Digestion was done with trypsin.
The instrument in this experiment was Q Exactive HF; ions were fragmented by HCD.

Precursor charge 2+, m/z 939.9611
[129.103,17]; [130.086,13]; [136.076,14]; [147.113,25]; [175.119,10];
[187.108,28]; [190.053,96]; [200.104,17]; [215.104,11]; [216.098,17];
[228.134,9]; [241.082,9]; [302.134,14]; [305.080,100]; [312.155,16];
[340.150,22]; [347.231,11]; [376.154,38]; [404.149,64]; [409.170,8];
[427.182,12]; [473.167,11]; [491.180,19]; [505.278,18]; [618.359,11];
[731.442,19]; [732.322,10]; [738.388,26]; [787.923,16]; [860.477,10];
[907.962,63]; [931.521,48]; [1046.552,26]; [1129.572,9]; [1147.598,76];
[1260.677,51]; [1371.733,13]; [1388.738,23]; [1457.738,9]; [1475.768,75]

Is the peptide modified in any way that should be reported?
Modified: yes (acetylation on the N-terminus and oxidation on M1).

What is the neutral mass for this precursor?
1877.908 Da [(m/z − 1.00728) × 2].

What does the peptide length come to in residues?
The peptide has 16 residues.

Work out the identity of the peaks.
{"147.113": "y1", "347.231": "y3", "618.359": "y5", "731.442": "y6", "860.477": "y7", "931.521": "y8", "1046.552": "y9", "1147.598": "y10", "1260.677": "y11", "1388.738": "y12", "1475.768": "y13", "738.388": "y13^2", "787.923": "y14^2", "190.053": "b1", "305.080": "b2", "404.149": "b3", "491.180": "b4", "732.322": "b6", "129.103": "y1-H2O", "130.086": "y1-NH3", "241.082": "b2-CH4SO", "340.150": "b3-CH4SO", "427.182": "b4-CH4SO", "473.167": "b4-H2O", "376.154": "a3", "907.962": "prec-CH4SO^2", "187.108": "VS internal", "215.104": "DV internal", "216.098": "SQ internal", "302.134": "DVS internal"}

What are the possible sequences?
[+42.0106]-M[+15.9949]DVSQLTDAELRDSLK (confidence 99%)

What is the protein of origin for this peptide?
Emerin homolog 1 (emr-1, O01971, Caenorhabditis elegans), residues 1 to 16.

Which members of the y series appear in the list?
y1, y3, y5, y6, y7, y8, y9, y10, y11, y12, y13 and y14.

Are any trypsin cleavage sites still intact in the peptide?
Missed cleavages: 1; C-terminal to R12.